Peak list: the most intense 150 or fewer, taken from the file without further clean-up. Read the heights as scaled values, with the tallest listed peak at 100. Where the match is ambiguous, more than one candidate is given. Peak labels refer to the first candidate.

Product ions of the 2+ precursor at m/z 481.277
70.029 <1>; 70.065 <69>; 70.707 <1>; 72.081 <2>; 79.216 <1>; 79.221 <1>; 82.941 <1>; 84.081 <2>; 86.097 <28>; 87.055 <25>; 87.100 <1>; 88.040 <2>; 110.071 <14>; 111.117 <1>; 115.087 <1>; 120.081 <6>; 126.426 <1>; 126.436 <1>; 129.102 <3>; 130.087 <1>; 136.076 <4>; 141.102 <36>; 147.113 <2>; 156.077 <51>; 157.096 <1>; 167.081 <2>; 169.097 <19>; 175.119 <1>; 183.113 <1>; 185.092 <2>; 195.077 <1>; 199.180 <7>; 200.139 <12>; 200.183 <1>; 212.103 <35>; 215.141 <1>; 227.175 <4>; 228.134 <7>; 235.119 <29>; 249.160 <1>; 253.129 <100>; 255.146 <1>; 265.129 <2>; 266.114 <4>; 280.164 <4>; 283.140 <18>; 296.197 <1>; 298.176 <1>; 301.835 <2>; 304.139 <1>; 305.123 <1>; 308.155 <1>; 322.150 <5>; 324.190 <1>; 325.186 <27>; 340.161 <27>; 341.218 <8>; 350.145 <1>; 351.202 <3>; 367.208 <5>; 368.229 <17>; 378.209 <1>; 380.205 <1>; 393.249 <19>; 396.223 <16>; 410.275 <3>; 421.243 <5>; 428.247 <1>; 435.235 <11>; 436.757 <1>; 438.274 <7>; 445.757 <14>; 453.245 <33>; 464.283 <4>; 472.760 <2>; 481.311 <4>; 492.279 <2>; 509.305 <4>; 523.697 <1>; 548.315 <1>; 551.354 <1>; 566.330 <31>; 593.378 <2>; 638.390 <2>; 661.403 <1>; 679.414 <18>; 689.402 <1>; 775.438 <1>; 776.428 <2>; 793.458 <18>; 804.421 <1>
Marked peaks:
156.077  y1 +H
253.129  y2 +P
340.161  y3 +S
453.245  y4 +L
566.330  y5 +I
679.414  y6 +L
793.458  y7 +N
445.757  y8++ +P
169.097  b2 +AP
283.140  b3 +N
396.223  b4 +L
509.305  b5 +I
235.119  y2-H2O
322.150  y3-H2O
435.235  y4-H2O
548.315  y5-H2O
661.403  y6-H2O
775.438  y7-H2O
776.428  y7-NH3
436.757  y8-H2O++
265.129  b3-H2O
266.114  b3-NH3
378.209  b4-H2O
492.279  b5-NH3
141.102  a2
255.146  a3
368.229  a4
481.311  a5
472.760  prec-NH3++
157.096  SP-CO internal
167.081  SP-H2O internal
185.092  SP internal
199.180  LI-CO internal
200.139  NL-CO internal
212.103  PN internal
227.175  LI internal
228.134  NL internal
280.164  LSP-H2O internal
298.176  LSP internal
325.186  PNL internal
341.218  NLI internal
438.274  PNLI internal
551.354  PNLIL internal
638.390  PNLILS internal
70.065  immonium P
86.097  immonium L/I
87.055  immonium N
110.071  immonium H
87.100  immonium L/I 13C
200.183  LI-CO internal 13C
Likeliest peptide: APNLILSPH, probability 99%
Chemical formula: C44H72N12O12
Bond coverage: 8 of 8
Source protein: D-isomer specific 2-hydroxyacid dehydrogenase NAD-binding domain-containing protein (SMACR_09303, A0A8S8ZUD4)
Protein's organism: Sordaria macrospora
Peptide ends: one end was not made by the enzyme
Residues whose order the peaks leave open: none

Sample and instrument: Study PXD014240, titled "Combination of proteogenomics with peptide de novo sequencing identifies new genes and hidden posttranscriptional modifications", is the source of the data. Sample origin: Sordaria macrospora. The sample: strain: R19027 (wild type); genotype: wild type; genome: PRJNA391581; material: mycelium; time: 7 days; medium: BMM liquid medium; method: trypsin digestion, pH 8. Peptides were generated by digestion with trypsin.